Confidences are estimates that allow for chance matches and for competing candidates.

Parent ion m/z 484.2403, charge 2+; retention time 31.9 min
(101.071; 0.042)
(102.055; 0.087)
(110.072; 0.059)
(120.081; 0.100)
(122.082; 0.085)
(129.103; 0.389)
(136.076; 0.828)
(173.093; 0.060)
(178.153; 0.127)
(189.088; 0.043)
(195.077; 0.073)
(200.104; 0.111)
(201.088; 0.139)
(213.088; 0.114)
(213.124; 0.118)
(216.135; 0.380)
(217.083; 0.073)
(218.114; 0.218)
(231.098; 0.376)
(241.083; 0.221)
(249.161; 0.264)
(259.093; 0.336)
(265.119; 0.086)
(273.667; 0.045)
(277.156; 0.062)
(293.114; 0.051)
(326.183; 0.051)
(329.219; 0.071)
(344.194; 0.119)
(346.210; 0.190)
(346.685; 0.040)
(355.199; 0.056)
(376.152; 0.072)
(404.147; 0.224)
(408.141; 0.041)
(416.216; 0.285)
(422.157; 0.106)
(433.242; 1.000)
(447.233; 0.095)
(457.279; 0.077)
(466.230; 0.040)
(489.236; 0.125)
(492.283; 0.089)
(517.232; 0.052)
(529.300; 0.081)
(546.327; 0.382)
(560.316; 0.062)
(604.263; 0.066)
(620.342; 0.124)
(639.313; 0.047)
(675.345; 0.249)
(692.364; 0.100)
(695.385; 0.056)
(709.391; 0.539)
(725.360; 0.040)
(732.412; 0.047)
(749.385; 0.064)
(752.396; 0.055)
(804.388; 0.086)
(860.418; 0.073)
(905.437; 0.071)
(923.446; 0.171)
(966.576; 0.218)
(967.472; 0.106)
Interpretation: EEYISKQA [99%]
Elemental formula: C42H66N10O16 | Monoisotopic mass: 966.4658 Da | Precursor error: +0.2 ppm | Intensity explained: 71% | Bonds covered: 5 of 7 | Protein match: U4/U6 small nuclear ribonucleoprotein Prp31 (PRPF31, Q8WWY3) | Position in protein: 68-75 | Order not fixed by the main ion series: Q7-A8
Peaks accounted for: 101.071: immonium Q, 102.055: a1, 136.076: immonium Y, 200.104: y2-H2O, 201.088: y2-NH3, 216.135: SK internal, 218.114: y2, 231.098: a2, 241.083: b2-H2O, 249.161: YI-CO internal, 259.093: b2, 265.119: EY-CO internal, 273.667: y5^2+, 277.156: YI internal, 293.114: EY internal, 326.183: SKQ-H2O internal, 329.219: ISK internal, 344.194: SKQ internal, 346.210: y3, 346.685: y6-NH3^2+, 355.199: y6^2+, 404.147: b3-H2O, 416.216: y4-NH3, 422.157: b3, 433.242: y4, 457.279: ISKQ internal, 492.283: YISK internal, 517.232: b4-H2O, 529.300: y5-NH3, 546.327: y5, 604.263: b5-H2O, 692.364: y6-NH3, 709.391: y6, 860.418: b7-H2O, 967.472: precursor

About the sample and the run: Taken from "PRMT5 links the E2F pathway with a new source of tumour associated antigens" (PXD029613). The sample material stems from Homo sapiens. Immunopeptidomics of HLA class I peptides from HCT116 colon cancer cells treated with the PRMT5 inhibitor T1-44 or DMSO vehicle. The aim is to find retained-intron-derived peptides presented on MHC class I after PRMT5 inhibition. HLA class I complexes immunoprecipitated with W6/32 antibody, eluted with acetic acid, peptides separated on ProSwift RP-1S into two pooled fractions (even/odd), label-free, Orbitrap Fusion Lumos. Sample details: strain: HCT116; material: colon cancer cells. The peptides went into the measurement without being digested by a protease. These spectra were measured on Orbitrap Fusion Lumos.